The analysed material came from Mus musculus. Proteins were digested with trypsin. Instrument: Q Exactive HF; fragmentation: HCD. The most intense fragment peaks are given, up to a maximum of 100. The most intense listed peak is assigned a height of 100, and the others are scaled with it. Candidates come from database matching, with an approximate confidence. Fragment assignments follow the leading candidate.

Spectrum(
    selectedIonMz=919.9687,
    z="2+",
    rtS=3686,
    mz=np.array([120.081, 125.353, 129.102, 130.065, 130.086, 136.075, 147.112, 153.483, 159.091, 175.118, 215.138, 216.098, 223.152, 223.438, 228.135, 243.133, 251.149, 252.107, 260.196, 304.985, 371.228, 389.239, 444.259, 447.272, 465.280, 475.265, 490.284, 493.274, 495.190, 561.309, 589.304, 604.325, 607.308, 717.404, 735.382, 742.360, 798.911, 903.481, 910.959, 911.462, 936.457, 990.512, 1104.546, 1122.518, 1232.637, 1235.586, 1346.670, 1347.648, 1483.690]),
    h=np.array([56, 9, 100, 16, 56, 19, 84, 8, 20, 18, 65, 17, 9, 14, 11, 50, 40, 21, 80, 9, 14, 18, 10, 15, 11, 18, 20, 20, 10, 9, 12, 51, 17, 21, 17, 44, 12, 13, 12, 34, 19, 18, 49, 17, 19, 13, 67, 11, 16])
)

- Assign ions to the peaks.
  y1 147.11 | y2 260.20 | y3 389.24 | y4 490.28 | y5 604.33 | y6 717.40 | y7 903.48 | y8 990.51 | y9 1104.55 | y10 1232.64 | y11 1346.67 | y12++ 742.36 | y13++ 798.91 | b2 243.13 | b4 493.27 | b5 607.31 | b6 735.38 | b8 936.46 | b9 1122.52 | b10 1235.59 | y1-H2O 129.10 | y1-NH3 130.09 | y3-H2O 371.23 | b4-H2O 475.27 | b5-H2O 589.30 | a2 215.14 | a4 465.28 | parent-H2O++ 910.96 | parent-NH3++ 911.46 | internal NT 216.10 | internal LH-CO 223.15 | internal LN 228.14 | internal LH 251.15 | internal HN 252.11 | W immonium 159.09

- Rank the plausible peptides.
  ELLHNQNSWLNTELK (confident)

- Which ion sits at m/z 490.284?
  The identity of the m/z 490.284 peak is y4: the last 4 residues (TELK), charge 1+.

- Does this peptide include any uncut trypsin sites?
  The peptide contains none.